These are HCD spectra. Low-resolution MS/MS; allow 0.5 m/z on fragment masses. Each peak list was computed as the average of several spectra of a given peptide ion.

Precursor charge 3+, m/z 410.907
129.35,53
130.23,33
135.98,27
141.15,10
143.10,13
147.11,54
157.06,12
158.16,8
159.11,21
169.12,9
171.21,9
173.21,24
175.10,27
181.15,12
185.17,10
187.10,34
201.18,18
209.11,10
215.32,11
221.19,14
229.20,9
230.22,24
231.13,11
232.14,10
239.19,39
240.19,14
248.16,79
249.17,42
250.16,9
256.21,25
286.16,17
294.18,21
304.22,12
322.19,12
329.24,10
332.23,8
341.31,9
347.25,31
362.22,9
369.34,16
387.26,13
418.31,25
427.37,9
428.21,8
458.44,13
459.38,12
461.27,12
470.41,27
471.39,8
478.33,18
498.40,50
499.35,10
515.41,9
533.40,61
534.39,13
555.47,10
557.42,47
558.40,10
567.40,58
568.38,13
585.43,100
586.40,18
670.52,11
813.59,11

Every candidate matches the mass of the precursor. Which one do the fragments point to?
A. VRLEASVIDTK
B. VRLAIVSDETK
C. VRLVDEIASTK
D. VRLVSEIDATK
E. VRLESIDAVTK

E, peptide VRLESIDAVTK. How many b and y ions match? 7 for A, 6 for B, 5 for C, 6 for D and 12 for E.

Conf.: firm, 99%
Labelled peaks:
  147.11 y1
  248.16 y2
  347.25 y3
  418.31 y4
  533.40 y5
  256.21 b2
  369.34 b3
  185.17 b3²⁺
  498.40 b4
  585.43 b5
  230.22 y2-H2O
  329.24 y3-H2O
  239.19 b2-NH3
  567.40 b5-H2O
  499.35 b4 isotope
  534.39 y5 isotope
  568.38 b5-H2O isotope
  586.40 b5 isotope